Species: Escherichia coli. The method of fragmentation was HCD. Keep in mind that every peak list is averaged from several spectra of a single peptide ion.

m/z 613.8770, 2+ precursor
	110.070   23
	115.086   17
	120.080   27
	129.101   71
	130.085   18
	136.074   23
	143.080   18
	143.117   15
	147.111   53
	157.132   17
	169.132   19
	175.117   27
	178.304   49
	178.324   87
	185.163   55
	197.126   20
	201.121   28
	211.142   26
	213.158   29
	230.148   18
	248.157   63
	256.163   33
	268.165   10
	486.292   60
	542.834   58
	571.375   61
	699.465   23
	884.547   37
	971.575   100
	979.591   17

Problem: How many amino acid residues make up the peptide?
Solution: The peptide has 12 residues.

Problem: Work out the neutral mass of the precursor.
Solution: 1225.739 Da, the result of (m/z minus 1.00728) times 2.

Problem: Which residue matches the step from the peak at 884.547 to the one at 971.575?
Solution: It works out to 87.028, which fits serine (S) (residue mass 87.032).

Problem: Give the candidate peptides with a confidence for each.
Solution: AAISGQKPLITK
Probability correct: 99%

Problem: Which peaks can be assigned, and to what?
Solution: 147.111: y1; 248.157: y2; 571.375: y5; 699.465: y6; 884.547: y8; 971.575: y9; 486.292: y9^2; 542.834: y10^2; 143.080: b2; 256.163: b3; 979.591: b10; 129.101: y1-H2O; 130.085: y1-NH3; 230.148: y2-H2O; 115.086: a2; 201.121: IS internal; 211.142: PL internal

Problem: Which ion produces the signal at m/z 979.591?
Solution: m/z 979.591 is labelled b10, which refers to the first 10 residues (AAISGQKPLI), charge 1+.

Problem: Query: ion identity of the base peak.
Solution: For m/z 971.575, the assignment is y9: the last 9 residues (SGQKPLITK), charge 1+.

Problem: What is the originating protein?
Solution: Large ribosomal subunit protein uL5 (rplE, P62399), residues 58 to 69.

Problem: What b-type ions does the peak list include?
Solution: b2, b3 and b10.